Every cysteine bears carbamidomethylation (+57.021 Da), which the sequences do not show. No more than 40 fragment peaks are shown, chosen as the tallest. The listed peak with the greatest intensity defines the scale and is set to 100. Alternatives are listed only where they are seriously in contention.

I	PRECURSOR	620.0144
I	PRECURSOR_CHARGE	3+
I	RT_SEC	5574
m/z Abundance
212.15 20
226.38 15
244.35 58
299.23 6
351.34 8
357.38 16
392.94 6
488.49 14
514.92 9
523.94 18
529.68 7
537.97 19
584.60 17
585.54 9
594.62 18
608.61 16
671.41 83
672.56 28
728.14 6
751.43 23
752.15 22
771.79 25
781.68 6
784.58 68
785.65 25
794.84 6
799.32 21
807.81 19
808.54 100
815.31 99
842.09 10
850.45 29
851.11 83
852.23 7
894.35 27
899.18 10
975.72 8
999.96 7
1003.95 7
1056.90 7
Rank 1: RSLHDALCVIRNLIR with a sodium ion in place of a proton (+21.982 Da) (unlocalised), 0.90
Precursor neutral mass: 1857.021 Da
Annotated peaks:
b2 244.35
b3 357.38
y6^2 392.94
b8^2 488.49
b9^2 537.97
b10^2 594.62
y5 671.41
y12^2 751.43
y6 784.58
y6+i 785.65
y13^2 807.81
b7 815.31
y14^2 851.11
b8 975.72

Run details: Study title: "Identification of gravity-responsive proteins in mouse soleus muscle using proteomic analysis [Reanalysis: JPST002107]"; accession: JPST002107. The sample analysed here came from Mus musculus. Conditions of this sample: strain: C57BL/6J; material: soleus muscle; treatment: spaceflight. The protease used was trypsin. Note that the instrument was LTQ Orbitrap Elite. Fragment masses are of low resolution, good to about 0.5 m/z.